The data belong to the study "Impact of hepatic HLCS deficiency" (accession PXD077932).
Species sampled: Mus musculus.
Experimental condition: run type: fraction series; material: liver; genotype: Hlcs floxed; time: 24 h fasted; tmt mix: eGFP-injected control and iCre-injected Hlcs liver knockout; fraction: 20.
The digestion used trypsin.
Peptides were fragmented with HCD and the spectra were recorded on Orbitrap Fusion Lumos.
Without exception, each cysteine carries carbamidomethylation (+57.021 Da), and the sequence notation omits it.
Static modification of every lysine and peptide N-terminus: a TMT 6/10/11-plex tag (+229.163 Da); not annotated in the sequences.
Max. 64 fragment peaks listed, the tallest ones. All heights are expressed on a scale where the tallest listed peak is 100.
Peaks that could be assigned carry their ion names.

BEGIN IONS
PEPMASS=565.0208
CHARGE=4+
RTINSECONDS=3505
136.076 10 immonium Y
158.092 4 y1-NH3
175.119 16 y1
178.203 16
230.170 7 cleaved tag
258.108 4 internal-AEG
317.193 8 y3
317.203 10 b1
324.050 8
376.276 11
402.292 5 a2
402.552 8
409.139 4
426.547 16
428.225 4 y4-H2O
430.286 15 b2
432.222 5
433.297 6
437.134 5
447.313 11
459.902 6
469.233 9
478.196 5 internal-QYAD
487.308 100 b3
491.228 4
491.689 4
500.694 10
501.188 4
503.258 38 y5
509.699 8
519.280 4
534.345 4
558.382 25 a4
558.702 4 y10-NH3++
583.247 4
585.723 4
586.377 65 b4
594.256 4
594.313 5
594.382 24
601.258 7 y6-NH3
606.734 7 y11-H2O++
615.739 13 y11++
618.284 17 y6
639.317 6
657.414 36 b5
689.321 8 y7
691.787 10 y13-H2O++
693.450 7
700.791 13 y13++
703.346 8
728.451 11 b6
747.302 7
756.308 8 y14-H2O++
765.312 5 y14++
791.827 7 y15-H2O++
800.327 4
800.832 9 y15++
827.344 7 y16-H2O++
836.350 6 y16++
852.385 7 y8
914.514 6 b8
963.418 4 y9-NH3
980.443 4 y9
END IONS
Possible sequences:
1. SLGVAAEGLPDQYADGEAAR, carrying a calcium ion in place of two protons (+37.947 Da) at an undetermined site - 90%
Observed mass: 2256.054 Da